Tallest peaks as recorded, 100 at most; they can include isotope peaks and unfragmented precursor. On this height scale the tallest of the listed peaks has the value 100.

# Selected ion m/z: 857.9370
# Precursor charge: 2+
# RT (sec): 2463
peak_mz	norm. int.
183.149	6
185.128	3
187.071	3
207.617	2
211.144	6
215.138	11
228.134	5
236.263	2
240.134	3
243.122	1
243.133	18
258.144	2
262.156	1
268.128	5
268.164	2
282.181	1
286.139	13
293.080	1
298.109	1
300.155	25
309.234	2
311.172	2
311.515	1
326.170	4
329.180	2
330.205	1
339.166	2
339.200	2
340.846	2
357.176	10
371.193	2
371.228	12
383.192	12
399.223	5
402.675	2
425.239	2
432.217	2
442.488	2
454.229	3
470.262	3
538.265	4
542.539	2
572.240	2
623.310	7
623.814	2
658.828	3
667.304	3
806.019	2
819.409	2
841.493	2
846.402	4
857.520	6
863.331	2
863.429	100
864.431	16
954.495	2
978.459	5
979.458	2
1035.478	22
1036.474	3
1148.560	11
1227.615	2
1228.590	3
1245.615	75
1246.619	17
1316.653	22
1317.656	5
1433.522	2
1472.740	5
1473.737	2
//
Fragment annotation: y4 538.265, y5 667.304, y7 863.429, y8 978.459, y9 1035.478, y10 1148.560, y11 1245.615, y11^2+ 623.310, y12 1316.653, y12^2+ 658.828, y14 1472.740, b2 243.133, b3 300.155, b4 399.223, b5 470.262, y7-17 846.402, y11-17 1228.590, a2 215.138, a4 371.228, int. PL-28 183.149, int. EG 187.071, int. PL 211.144, int. GVA 228.134, int. EGV-18 268.128, int. VAP 268.164, int. APL 282.181, int. EGV 286.139, int. EM[Dioxidation] 293.080, int. PVE 326.170, int. APLG 339.200, int. EGVA 357.176, int. PLGD 383.192, y11^2+ M+1 623.814, y7 M+1 864.431, y8 M+1 979.458, y9 M+1 1036.474, y11 M+1 1246.619, y12 M+1 1317.656, y14 M+1 1473.737
Putative peptide: IEGVAPLGDPVEM[Dioxidation]TVR
Chance of being right: 0.85
Modified residues: dioxidation on M13; Chemical formula: C73H123N19O26S; Precursor error: -0.8 ppm; Bond coverage: 10 of 15; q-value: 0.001; Protein: Ferrous iron transport protein A (feoA-1, Q8KBP2); Protein's organism: Chlorobaculum tepidum; Stretches of unproven order: I1-E2, P10-V11, M13-R16

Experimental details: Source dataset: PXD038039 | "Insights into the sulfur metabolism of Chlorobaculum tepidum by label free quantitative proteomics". The sample was sourced from Chlorobaculum tepidum TLS. Experimental condition: material: extracellular sulfur globules; time: 20 hours post incubation. For digestion, trypsin was used. Fragmented by HCD.